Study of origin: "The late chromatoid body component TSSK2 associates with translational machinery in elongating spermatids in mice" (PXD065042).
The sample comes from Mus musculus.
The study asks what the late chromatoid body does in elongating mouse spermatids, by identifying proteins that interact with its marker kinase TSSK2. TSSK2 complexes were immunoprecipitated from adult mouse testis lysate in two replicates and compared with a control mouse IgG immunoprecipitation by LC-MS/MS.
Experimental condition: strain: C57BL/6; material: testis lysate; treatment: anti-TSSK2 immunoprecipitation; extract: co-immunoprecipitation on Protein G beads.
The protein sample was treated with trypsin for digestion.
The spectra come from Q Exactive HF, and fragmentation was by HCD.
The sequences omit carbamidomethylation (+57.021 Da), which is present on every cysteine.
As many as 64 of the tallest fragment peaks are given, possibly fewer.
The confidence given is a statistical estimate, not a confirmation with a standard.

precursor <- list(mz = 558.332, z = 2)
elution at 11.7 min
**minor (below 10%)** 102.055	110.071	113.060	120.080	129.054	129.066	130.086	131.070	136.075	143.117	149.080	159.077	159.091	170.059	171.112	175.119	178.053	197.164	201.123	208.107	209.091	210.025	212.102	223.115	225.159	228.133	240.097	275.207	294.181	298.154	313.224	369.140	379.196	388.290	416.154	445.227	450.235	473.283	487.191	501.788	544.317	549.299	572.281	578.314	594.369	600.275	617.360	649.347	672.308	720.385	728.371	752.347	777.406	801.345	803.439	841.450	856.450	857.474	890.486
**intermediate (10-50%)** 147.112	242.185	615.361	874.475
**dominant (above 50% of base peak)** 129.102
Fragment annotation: 147.112 (y1 +K) | 275.207 (y2 +K) | 388.290 (y3 +I) | 617.360 (y5 +ND) | 803.439 (y6 +W) | 874.475 (y7 +A) | 501.788 (y8++ +K) | 242.185 (b2 +LK) | 313.224 (b3 +A) | 728.371 (b6 +WND) | 841.450 (b7 +I) | 129.102 (y1-H2O) | 130.086 (y1-NH3) | 225.159 (b2-NH3) | 416.154 (internal WND) | 487.191 (internal AWND) | 159.091 (immonium W)
Proposed peptide: LKAWNDIKK, probability 99%
Modifications: none | Elemental formula: C52H86N14O13 | Cleavages seen: 7 of 8 | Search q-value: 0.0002 | Species: Mus musculus | Neutral mass: 1114.649 Da | Order taken from the database: N5-D6
Likely also present: QPLGAASGSSLK/2 at m/z 558.31, with 578.314 (y6) | 649.347 (y7) | 720.385 (y8) | 777.406 (y9) | 890.486 (y10)